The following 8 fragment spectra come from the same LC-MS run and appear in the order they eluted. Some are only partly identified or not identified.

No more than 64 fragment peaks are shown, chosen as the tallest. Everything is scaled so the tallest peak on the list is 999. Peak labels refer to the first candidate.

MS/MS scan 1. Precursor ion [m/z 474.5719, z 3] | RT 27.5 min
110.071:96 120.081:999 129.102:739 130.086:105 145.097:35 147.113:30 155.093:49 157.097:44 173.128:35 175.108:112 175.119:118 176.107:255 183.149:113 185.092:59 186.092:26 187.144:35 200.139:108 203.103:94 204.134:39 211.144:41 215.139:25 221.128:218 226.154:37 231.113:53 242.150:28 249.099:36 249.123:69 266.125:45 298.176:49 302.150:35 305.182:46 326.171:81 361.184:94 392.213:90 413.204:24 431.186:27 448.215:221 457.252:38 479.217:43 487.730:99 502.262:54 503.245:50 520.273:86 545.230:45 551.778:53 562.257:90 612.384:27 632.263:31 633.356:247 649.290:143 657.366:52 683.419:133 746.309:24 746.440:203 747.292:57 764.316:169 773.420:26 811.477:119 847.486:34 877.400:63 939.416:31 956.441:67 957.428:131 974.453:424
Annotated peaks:
- y1 +R, 175.12
- y3 +GE, 361.18
- y4 +S, 448.22
- y5 +N, 562.26
- y6 +S, 649.29
- y7 +D, 764.32
- y8 +L, 877.40
- y9 +P, 974.45
- y9(2+), 487.73
- y10(2+) +K, 551.78
- b2 +FT, 249.12
- b7, 773.42
- y4-NH3, 431.19
- y5-NH3, 545.23
- y6-NH3, 632.26
- y7-H2O, 746.31
- y7-NH3, 747.29
- y9-H2O, 956.44
- y9-NH3, 957.43
- y9-NH3(2+), 479.22
- b2-H2O, 231.11
- b3-H2O, 302.15
- a2, 221.13
- int PL-CO, 183.15
- int AK, 200.14
- int PL, 211.14
- int KP, 226.15
- int PLD, 326.17
- int PLDS, 413.20
- immonium F, 120.08
Assignment: FTAKPLDSNSGER
Est. probability: 99%
Other candidates: -
Intensity explained: 54% | Cleavages seen: 10 of 12 | Protein: DDB1- and CUL4-associated factor 6 (DCAF6, Q58WW2) | Protein positions: 572-584

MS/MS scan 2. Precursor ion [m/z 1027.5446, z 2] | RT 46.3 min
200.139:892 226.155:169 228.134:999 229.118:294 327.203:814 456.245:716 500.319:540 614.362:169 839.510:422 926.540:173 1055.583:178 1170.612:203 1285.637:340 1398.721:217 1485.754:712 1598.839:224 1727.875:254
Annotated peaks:
- y4, 500.32
- y5 +N, 614.36
- y7 +PK, 839.51
- y8 +S, 926.54
- y9 +E, 1055.58
- y10 +D, 1170.61
- y11 +D, 1285.64
- y12 +L, 1398.72
- y13 +S, 1485.75
- y14 +I, 1598.84
- y15 +E, 1727.88
- b2 +NL, 228.13
- b3 +V, 327.20
- b4 +E, 456.25
- a2, 200.14
- int PK, 226.16
- int VE, 229.12
Assignment: NLVEISLDDESPKNPQKK
Est. probability: 99%
Other candidates: -
Intensity explained: 100% | Cleavages seen: 12 of 17 | Protein: Acrosomal protein KIAA1210 (KIAA1210, Q9ULL0) | Protein positions: 328-345

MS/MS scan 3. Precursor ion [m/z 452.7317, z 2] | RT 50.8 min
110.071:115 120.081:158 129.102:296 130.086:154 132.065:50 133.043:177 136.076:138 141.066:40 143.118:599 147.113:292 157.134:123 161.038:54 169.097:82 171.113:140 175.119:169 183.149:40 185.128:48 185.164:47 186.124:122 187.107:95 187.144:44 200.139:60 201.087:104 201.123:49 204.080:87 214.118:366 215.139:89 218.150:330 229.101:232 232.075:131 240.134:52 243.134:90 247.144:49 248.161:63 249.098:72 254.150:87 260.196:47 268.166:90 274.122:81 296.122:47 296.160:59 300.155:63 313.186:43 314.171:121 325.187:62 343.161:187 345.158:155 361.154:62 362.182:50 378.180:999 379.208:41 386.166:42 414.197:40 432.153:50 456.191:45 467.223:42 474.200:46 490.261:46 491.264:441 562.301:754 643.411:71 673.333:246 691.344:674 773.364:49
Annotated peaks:
- y1 +K, 147.11
- y2 +A, 218.15
- y3 +C[Carbamidomethyl], 378.18
- y4 +I, 491.26
- y5 +A, 562.30
- y6 +E, 691.34
- b2 +[Carbamyl]-GL, 214.12
- b3 +E, 343.16
- b4 +A, 414.20
- y1-H2O, 129.10
- y1-NH3, 130.09
- y2-H2O, 200.14
- y2-NH3, 201.12
- y3-NH3, 361.15
- y6-H2O, 673.33
- a2, 186.12
- int AI-CO, 157.13
- int AI, 185.13
- int EA, 201.09
- int C[Carbamidomethyl]A-CO, 204.08
- int LE-CO, 215.14
- int C[Carbamidomethyl]A, 232.08
- int LE, 243.13
- int IC[Carbamidomethyl], 274.12
- int LEA-H2O, 296.16
- int LEA, 314.17
- int AIC[Carbamidomethyl], 345.16
- int EAIC[Carbamidomethyl], 474.20
- immonium C(cam), 133.04
Assignment: [Carbamyl]-GLEAIC[Carbamidomethyl]AK
Est. probability: 99%
Other candidates: -
Intensity explained: 67% | Cleavages seen: 6 of 7 | Protein: Delta(24)-sterol reductase (DHCR24, Q15392) | Protein positions: 247-254

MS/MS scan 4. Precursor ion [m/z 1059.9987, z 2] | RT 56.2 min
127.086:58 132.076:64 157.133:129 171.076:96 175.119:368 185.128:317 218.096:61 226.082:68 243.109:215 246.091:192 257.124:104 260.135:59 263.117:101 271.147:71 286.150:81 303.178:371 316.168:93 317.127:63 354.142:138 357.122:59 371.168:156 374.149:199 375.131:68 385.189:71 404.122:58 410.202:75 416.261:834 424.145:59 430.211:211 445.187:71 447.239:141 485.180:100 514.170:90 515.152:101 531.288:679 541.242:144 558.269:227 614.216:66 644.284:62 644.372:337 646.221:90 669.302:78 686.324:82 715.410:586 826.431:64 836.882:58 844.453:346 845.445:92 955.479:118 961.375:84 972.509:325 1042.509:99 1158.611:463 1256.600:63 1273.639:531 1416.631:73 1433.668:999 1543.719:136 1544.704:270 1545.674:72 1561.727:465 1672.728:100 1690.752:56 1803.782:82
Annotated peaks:
- y1 +R, 175.12
- y2 +Q, 303.18
- y3 +I, 416.26
- y4 +D, 531.29
- y5 +L, 644.37
- y6 +A, 715.41
- y7 +E, 844.45
- y8 +Q, 972.51
- y10 +VS, 1158.61
- y11 +D, 1273.64
- y12 +C[Carbamidomethyl], 1433.67
- y13 +Q, 1561.73
- b2 +LA, 185.13
- b3 +M, 316.17
- b4 +N, 430.21
- b5 +Q, 558.27
- b6 +Q, 686.32
- y2-NH3, 286.15
- y8-NH3, 955.48
- y9-NH3, 1042.51
- y11-NH3, 1256.60
- y12-NH3, 1416.63
- y13-H2O, 1543.72
- y13-NH3, 1544.70
- y14-NH3(2+), 836.88
- b5-NH3, 541.24
- b6-NH3, 669.30
- a2, 157.13
- int MN-CO, 218.10
- int NQ, 243.11
- int MN, 246.09
- int QQ, 257.12
- int AMN, 317.13
- int NQQ, 371.17
- int MNQ, 374.15
- int C[Carbamidomethyl]DV, 375.13
- int QC[Carbamidomethyl]D, 404.12
- int AMNQ, 445.19
Assignment: LAMNQQC[Carbamidomethyl]DVSQEALDIQR
Est. probability: 99%
Other candidates: -
Intensity explained: 82% | Cleavages seen: 15 of 17 | Protein: Nuclear RNA export factor 3 (NXF3, Q9H4D5) | Protein positions: 208-225

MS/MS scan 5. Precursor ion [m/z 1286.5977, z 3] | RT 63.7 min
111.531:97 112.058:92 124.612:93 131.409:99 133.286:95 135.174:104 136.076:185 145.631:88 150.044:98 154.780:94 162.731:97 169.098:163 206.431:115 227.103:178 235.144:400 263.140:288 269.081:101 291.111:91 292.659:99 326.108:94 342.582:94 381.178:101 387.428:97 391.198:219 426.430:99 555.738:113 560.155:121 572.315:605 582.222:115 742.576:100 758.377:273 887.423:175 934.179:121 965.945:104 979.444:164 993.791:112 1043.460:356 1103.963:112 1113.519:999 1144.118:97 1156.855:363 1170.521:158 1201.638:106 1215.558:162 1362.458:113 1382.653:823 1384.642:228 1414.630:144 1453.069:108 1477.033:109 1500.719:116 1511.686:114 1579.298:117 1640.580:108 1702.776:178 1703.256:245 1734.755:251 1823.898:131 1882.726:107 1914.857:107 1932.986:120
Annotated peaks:
- y5, 572.32
- y7 +GE, 758.38
- y8 +E, 887.42
- y10 +PE, 1113.52
- y13 +PAT, 1382.65
- y14 +E, 1511.69
- b2 +YV, 263.14
- b3 +Q, 391.20
- a2, 235.14
- immonium Y, 136.08
Assignment: YVQPPEM[Oxidation]IGPMRPEQFSDEVEPATPEEGEPATQR
Est. probability: 30%
Other candidates: YVQPPEMIGPM[Oxidation]RPEQFSDEVEPATPEEGEPATQR (25%)
Same sequence; the site is what is uncertain.

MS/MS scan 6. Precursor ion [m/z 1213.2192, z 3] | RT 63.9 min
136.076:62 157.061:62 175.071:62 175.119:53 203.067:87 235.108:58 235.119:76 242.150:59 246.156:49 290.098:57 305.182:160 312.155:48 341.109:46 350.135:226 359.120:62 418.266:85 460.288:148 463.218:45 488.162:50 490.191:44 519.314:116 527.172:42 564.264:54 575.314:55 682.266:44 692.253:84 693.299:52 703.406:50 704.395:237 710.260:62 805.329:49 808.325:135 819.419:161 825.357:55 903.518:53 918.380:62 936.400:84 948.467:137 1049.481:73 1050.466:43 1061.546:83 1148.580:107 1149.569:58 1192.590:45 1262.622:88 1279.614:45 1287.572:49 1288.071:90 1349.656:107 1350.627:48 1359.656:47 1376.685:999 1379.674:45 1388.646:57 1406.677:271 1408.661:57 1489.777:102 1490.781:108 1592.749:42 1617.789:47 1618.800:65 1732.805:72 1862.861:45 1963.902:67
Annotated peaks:
- y3 +GTK, 305.18
- y4 +L, 418.27
- y5 +T, 519.31
- y7 +GQ, 704.40
- y8 +D, 819.42
- y9 +E, 948.47
- y10 +L, 1061.55
- y11 +S, 1148.58
- y12 +N, 1262.62
- y13 +S, 1349.66
- y14 +G, 1406.68
- y25(2+), 1287.57
- b2 +SD, 203.07
- b3 +S, 290.10
- b7, 710.26
- b17(2+), 936.40
- b4-H2O, 359.12
- b5-H2O, 488.16
- b7-H2O, 692.25
- b8-H2O, 805.33
- b13-H2O, 1408.66
- a2, 175.07
- a7, 682.27
- int PHQDSQ, 693.30
- y25(2+) 13C, 1288.07
Assignment: SDSSEGFLQLPHQDSQDSSSVGSNSLEDGQTLGTK
Est. probability: 99%
Other candidates: -
Intensity explained: 41% | Cleavages seen: 16 of 34 | Protein: Girdin (CCDC88A, Q3V6T2) | Protein positions: 1425-1459

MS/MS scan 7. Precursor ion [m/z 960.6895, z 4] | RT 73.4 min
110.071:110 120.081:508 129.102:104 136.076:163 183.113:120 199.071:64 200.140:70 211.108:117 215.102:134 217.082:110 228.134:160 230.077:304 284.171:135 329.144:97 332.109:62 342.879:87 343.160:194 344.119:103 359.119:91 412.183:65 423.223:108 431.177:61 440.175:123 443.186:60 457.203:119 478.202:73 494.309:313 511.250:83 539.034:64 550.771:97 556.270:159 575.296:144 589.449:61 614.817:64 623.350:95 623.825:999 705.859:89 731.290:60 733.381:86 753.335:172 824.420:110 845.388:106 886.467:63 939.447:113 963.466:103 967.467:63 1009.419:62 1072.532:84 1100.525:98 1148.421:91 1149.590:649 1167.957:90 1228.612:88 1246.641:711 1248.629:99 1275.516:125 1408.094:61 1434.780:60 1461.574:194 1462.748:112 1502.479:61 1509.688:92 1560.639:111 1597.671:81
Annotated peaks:
- y2 +HK, 284.17
- y4 +PI, 494.31
- y5 +E, 623.35
- y7 +SN, 824.42
- y8 +D, 939.45
- y10 +PL, 1149.59
- y10(2+), 575.30
- y11 +P, 1246.64
- y11(2+), 623.83
- b2 +LN, 228.13
- b3 +D, 343.16
- b4 +N, 457.20
- b5 +V, 556.27
- y1-H2O, 129.10
- y11-H2O(2+), 614.82
- b2-NH3, 211.11
- b4-NH3, 440.18
- a2, 200.14
- int DT-H2O, 199.07
- int VD, 215.10
- int DT, 217.08
- int ND, 230.08
- int DNV, 329.14
- int DTD, 332.11
- int NDN, 344.12
- int PPLD, 423.22
- int VDTD, 431.18
- int NDNV, 443.19
- immonium H, 110.07
- immonium F, 120.08
- immonium Y, 136.08
Assignment: LNDNVSAYC[Carbamidomethyl]LHIAEDDGEVDTDFPPLDSNEPIHK
Est. probability: 90%
Other candidates: -
Intensity explained: 68% | Cleavages seen: 11 of 33 | Protein: Target of rapamycin complex 2 subunit MAPKAP1 (MAPKAP1, Q9BPZ7) | Protein positions: 223-256

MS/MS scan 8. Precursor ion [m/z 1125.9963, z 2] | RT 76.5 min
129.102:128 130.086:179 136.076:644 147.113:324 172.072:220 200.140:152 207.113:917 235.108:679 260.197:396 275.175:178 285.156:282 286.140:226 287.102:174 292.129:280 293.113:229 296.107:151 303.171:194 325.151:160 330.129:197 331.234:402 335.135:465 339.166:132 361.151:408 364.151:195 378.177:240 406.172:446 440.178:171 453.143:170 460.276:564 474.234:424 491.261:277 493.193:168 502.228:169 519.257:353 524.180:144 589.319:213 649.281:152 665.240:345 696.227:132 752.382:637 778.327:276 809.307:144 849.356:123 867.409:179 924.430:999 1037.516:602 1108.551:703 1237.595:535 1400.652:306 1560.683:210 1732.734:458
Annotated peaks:
- y1 +K, 147.11
- y2 +I, 260.20
- y3 +A, 331.23
- y4 +E, 460.28
- y5 +E, 589.32
- y6 +Y, 752.38
- y7 +D, 867.41
- y8 +G, 924.43
- y9 +L, 1037.52
- y10 +A, 1108.55
- y11 +E, 1237.60
- y12 +Y, 1400.65
- y13 +C[Carbamidomethyl], 1560.68
- y15 +GD, 1732.73
- b2 +AY, 235.11
- b3 +G, 292.13
- b4 +N, 406.17
- b5 +L, 519.26
- y1-H2O, 129.10
- y1-NH3, 130.09
- b5-NH3, 502.23
- a2, 207.11
- a4, 378.18
- a5, 491.26
- int GN, 172.07
- int GNL, 285.16
- int LGD, 286.14
- int YE, 293.11
- int EEA, 330.13
- int YGN, 335.14
- int YEA, 364.15
- int C[Carbamidomethyl]YE, 453.14
- int YEEA, 493.19
- int C[Carbamidomethyl]YEA, 524.18
- immonium Y, 136.08
Assignment: AYGNLGDC[Carbamidomethyl]YEALGDYEEAIK
Est. probability: 99%
Other candidates: -
Intensity explained: 80% | Cleavages seen: 17 of 19 | Protein: Tetratricopeptide repeat protein 28 (TTC28, Q96AY4) | Protein positions: 879-898

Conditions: organism=Homo sapiens. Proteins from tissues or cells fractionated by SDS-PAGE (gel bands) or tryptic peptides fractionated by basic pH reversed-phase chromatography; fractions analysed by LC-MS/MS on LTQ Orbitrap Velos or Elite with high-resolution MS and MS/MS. Sample details: clinical group: histologically normal; time: adult; material: testis; extract: basic reversed-phase peptide fractionation; method: basic reversed-phase fractionation, LTQ Orbitrap Elite; fraction: 03. The proteins had been digested by trypsin. The method of fragmentation was HCD.